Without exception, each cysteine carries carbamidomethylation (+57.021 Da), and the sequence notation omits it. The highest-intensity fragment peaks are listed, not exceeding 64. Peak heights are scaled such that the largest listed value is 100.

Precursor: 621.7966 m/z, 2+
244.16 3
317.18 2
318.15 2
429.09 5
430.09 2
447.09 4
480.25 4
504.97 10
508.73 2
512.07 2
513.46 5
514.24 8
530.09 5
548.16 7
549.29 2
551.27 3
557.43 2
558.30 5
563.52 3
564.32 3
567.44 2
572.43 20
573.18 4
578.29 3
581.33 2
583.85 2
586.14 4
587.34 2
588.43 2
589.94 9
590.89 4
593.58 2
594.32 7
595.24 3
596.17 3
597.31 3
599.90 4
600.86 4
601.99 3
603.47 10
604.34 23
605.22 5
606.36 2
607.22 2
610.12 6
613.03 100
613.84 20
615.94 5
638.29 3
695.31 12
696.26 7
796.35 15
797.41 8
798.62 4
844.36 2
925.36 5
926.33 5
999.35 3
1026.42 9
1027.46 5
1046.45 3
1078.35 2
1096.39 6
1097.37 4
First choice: TDTETGSAYAVK, 99%
Observed mass: 1241.579 Da
Fragment annotation:
* 317.18 = y(3)
* 429.09 = b(4)-H2O
* 447.09 = b(4)
* 480.25 = y(4)
* 504.97 = y(10)-H2O^2+
* 514.24 = y(10)^2+
* 530.09 = b(5)-H2O
* 548.16 = b(5)
* 549.29 = b(5) isotope
* 551.27 = y(5)
* 605.22 = b(6)
* 606.36 = b(6) isotope
* 613.03 = precursor-H2O^2+
* 638.29 = y(6)
* 695.31 = y(7)
* 796.35 = y(8)
* 797.41 = y(8) isotope
* 925.36 = y(9)
* 926.33 = b(9)
* 1026.42 = y(10)
* 1027.46 = y(10) isotope
* 1078.35 = b(11)-H2O
* 1096.39 = b(11)
* 1097.37 = b(11) isotope

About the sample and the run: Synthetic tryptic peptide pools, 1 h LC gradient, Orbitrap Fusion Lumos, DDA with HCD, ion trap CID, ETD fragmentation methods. The sample: run type: standard; material: synthetic tryptic peptide pool. Fragment ions were generated by CID. Fragments were measured at unit resolution, so match them within 0.5 m/z. Sample: chemically synthesised peptides.